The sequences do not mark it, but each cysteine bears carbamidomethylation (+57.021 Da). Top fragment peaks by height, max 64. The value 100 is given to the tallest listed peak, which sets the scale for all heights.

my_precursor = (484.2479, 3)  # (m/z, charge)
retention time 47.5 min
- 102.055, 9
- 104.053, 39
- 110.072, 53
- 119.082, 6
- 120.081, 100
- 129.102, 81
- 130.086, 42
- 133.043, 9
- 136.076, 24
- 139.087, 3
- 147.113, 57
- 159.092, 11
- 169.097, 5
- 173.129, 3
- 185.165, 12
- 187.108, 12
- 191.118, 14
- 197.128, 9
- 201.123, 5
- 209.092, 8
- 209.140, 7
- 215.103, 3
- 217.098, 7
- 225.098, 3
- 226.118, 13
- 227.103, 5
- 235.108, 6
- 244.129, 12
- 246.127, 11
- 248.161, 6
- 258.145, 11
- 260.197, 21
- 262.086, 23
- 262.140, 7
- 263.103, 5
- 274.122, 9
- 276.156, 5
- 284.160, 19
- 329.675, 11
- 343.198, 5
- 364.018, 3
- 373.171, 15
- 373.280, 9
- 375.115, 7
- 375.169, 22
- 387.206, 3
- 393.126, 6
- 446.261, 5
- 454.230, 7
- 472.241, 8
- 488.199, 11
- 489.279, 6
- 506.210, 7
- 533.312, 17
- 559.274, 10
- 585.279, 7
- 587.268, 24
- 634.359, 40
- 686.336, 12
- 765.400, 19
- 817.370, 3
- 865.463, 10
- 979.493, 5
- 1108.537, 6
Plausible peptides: {"VDKEDVMTCLIK": "secure, 99%"}
Mods: only the fixed ones | Chemical formula: C61H107N15O21S2 | Mass error: +0.8 ppm | Protein match: 4'-phosphopantetheine phosphatase (Pank4, Q80YV4) | Residues: 142-153 | Organism: Mus musculus | Measured neutral mass: 1449.722 Da
Assigned peaks:
y1 147.113
y2 260.197
y3 373.280
y4 533.312
y5 634.359
y6 765.400
y8 979.493
y9 1108.537
b2 215.103
b3 343.198
b4 472.241
b5 587.268
b6 686.336
b7 817.370
y1-18 129.102
y1-17 130.086
b4-18 454.230
a2 187.108
a5 559.274
int DKE 373.171
int MTC-18 375.115
int TCL 375.169
int CLI 387.206
int MTC 393.126
int DKED 488.199
int MTCL 506.210
immonium E 102.055
immonium M 104.053
immonium C(cam) 133.043

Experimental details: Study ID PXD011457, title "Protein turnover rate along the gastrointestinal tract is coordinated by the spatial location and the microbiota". This one is from Mus musculus. The digesting enzyme was trypsin. Fragment ions were generated by HCD.